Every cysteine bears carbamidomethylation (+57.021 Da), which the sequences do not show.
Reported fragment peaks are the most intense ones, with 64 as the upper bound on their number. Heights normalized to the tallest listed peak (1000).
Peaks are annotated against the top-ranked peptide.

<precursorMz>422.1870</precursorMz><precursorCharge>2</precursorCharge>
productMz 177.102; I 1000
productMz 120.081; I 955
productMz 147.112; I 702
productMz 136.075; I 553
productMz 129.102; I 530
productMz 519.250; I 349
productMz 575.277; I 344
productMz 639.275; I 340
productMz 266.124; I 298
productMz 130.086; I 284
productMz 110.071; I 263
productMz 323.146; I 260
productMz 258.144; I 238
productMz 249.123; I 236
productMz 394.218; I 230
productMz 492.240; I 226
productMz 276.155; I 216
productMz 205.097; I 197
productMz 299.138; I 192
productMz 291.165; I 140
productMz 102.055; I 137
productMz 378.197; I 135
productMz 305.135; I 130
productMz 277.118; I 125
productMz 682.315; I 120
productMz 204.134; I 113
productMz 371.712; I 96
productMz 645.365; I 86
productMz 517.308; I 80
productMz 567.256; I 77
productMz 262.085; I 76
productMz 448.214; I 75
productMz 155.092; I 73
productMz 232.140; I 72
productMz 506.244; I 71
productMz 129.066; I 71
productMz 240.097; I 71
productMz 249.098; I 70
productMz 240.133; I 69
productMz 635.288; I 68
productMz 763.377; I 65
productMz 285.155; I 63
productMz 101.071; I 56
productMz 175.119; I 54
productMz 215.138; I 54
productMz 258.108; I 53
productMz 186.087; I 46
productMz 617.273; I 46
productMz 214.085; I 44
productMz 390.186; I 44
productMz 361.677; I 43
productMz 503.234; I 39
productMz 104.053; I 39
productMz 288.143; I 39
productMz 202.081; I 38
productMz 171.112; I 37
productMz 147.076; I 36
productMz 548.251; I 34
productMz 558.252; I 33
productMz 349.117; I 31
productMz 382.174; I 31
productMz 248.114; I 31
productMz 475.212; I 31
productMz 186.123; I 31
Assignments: 147.112 is y(1); 204.134 is y(2); 291.165 is y(3); 378.197 is y(4); 492.240 is y(5); 639.275 is y(6); 205.097 is b(2); 129.102 is y(1)-H2O; 130.086 is y(1)-NH3; 186.123 is y(2)-H2O; 475.212 is y(5)-NH3; 575.277 is y(6)-CH4SO; 177.102 is a(2); 390.186 is precursor-CH4SO++; 202.081 is NS internal; 262.085 is M[Oxidation]N internal; 349.117 is M[Oxidation]NS internal; 104.053 is Imm-M; 120.081 is Imm-F
Assignment: GFM[Oxidation]NSSGK
ID confidence: 99%
Lower-ranked matches: nothing close
Modified residues: oxidation on M3; Share of listed intensity explained: 51%; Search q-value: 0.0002; Measured neutral mass: 842.359 Da; Residues the ladder does not order: G1-F2

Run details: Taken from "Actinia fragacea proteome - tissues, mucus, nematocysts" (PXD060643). The specimen is from Actinia fragacea. Experimental condition: material: nematocysts; extract: SDT buffer protein extract, trypsin digest. The sample was digested using trypsin. MS/MS acquired on Q Exactive HF.